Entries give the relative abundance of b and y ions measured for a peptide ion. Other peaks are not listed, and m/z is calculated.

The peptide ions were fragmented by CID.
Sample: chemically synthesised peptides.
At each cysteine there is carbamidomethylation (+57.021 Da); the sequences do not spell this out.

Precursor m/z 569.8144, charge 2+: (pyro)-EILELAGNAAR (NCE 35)
```
175.12/7 <y1>
225.12/2 <b2>
244.63/2 <y5²⁺>
246.16/11 <y2>
317.19/12 <y3>
336.69/2 <y7²⁺>
338.21/15 <b3>
401.21/6 <y8²⁺>
431.24/10 <y4>
457.76/19 <y9²⁺>
467.25/40 <b4>
488.26/100 <y5>
514.30/2 <y10²⁺>
559.29/53 <y6>
580.33/27 <b5>
651.37/74 <b6>
672.38/43 <y7>
708.39/8 <b7>
801.42/9 <y8>
822.44/4 <b8>
893.47/15 <b9>
964.51/11 <b10>
```

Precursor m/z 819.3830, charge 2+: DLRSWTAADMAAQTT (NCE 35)
```
349.17/9 <y3>
385.22/13 <b3>
420.21/6 <y4>
472.25/3 <b4>
491.25/8 <y5>
574.26/7 <b10²⁺>
609.78/12 <b11²⁺>
622.29/12 <y6>
645.30/25 <b12²⁺>
658.33/21 <b5>
705.33/6 <y13²⁺>
709.33/37 <b13²⁺>
737.31/25 <y7>
759.38/100 <b6>
761.87/7 <y14²⁺>
808.35/6 <y8>
830.42/22 <b7>
879.39/11 <y9>
901.45/48 <b8>
980.44/13 <y10>
1016.48/28 <b9>
1147.52/39 <b10>
1166.51/2 <y11>
1218.56/52 <b11>
1253.55/4 <y12>
1289.59/44 <b12>
1417.65/21 <b13>
```

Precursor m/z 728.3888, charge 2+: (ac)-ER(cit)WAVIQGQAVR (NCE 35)
```
274.19/13 <y2>
329.15/8 <b2>
329.69/1 <y6²⁺>
345.22/12 <y3>
386.23/1 <y7²⁺>
399.71/2 <b6²⁺>
471.28/2 <y9²⁺>
473.28/22 <y4>
492.25/4 <b8²⁺>
515.22/12 <b3>
530.30/65 <y5>
556.28/4 <b9²⁺>
564.32/2 <y10²⁺>
586.26/28 <b4>
641.33/7 <b11²⁺>
642.86/15 <y11²⁺>
658.36/36 <y6>
685.33/100 <b5>
771.45/44 <y7>
798.41/52 <b6>
870.52/27 <y8>
926.47/15 <b7>
941.55/30 <y9>
983.49/16 <b8>
1111.55/17 <b9>
1127.63/5 <y10>
1182.59/20 <b10>
1281.66/51 <b11>
```

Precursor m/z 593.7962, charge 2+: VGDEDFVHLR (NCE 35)
```
175.12/6 <y1>
272.12/11 <b3>
288.20/23 <y2>
336.20/3 <y5²⁺>
393.72/4 <y6²⁺>
401.17/8 <b4>
425.26/80 <y3>
450.20/1 <b8²⁺>
458.24/29 <y7²⁺>
506.74/6 <b9²⁺>
516.19/80 <b5>
524.33/45 <y4>
544.26/100 <y9²⁺>
663.26/14 <b6>
671.40/57 <y5>
762.33/15 <b7>
786.43/49 <y6>
899.39/20 <b8>
915.47/18 <y7>
1012.47/19 <b9>
1030.50/10 <y8>
1087.52/11 <y9>
```

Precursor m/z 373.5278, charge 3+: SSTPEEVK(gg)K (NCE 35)
```
147.11/17 <y1>
175.07/15 <b2>
195.13/4 <y2²⁺>
276.12/8 <b3>
309.18/100 <y4²⁺>
373.71/1 <y5²⁺>
389.25/38 <y2>
422.23/30 <y6²⁺>
472.76/38 <y7²⁺>
486.74/6 <b8²⁺>
488.32/6 <y3>
502.21/71 <b5>
516.27/9 <y8²⁺>
617.36/7 <y4>
631.26/8 <b6>
```

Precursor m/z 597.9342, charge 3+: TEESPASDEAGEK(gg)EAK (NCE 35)
```
218.15/3 <y2>
231.10/20 <b2>
347.19/1 <y3>
360.14/5 <b3>
388.20/2 <y6²⁺>
423.72/4 <y7²⁺>
447.17/5 <b4>
488.24/1 <y8²⁺>
545.75/2 <y9²⁺>
589.33/4 <y4>
624.79/1 <y11²⁺>
673.32/34 <y12²⁺>
702.29/1 <b7>
716.83/47 <y13²⁺>
718.37/3 <y5>
775.39/8 <y6>
781.35/100 <y14²⁺>
787.83/4 <b14²⁺>
817.32/1 <b8>
823.34/1 <b15²⁺>
846.43/8 <y7>
946.36/2 <b9>
975.47/1 <y8>
```

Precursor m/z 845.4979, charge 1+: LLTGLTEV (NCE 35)
```
328.22/3 <b3>
348.18/6 <y3>
385.24/14 <b4>
461.26/5 <y4>
498.33/36 <b5>
518.28/6 <y5>
599.38/33 <b6>
619.33/46 <y6>
728.42/100 <b7>
732.41/3 <y7>
```